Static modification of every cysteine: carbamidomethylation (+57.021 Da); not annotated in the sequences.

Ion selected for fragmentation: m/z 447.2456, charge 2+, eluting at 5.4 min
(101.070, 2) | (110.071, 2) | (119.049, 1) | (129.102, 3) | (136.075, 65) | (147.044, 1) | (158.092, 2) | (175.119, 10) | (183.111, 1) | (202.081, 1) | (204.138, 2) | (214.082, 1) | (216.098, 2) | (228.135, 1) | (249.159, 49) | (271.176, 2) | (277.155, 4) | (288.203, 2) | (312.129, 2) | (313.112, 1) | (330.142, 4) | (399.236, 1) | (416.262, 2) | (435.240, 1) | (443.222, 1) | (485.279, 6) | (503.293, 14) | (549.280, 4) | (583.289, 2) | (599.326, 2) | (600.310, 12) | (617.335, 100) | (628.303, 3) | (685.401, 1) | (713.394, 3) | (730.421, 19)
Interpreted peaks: 101.070 = Imm-Q; 136.075 = Imm-Y; 158.092 = y1-NH3; 175.119 = y1; 202.081 = internal NS; 216.098 = internal SQ; 228.135 = internal IN; 249.159 = a2; 271.176 = y2-NH3; 277.155 = b2; 288.203 = y2; 312.129 = internal NSQ-H2O; 330.142 = internal NSQ; 399.236 = y3-NH3; 416.262 = y3; 443.222 = internal INSQ; 485.279 = y4-H2O; 503.293 = y4; 599.326 = y5-H2O; 600.310 = y5-NH3; 617.335 = y5; 713.394 = y6-NH3; 730.421 = y6
Peptide call: YINSQLR
Confidence in the match: 0.99
Modified residues: none | Formula: C39H64N12O12 | Calculated monoisotopic mass: 892.4767 Da | Mass error: -0.0 ppm | Explained intensity: 93% | Bond coverage: 6 of 6 | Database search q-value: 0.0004 | Precursor neutral mass: 892.477 Da | Residues the ladder does not order: none

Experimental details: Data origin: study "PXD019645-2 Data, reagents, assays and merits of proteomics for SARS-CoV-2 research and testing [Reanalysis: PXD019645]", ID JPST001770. Proteins were cut into peptides with trypsin. Data acquired on Orbitrap Fusion Lumos.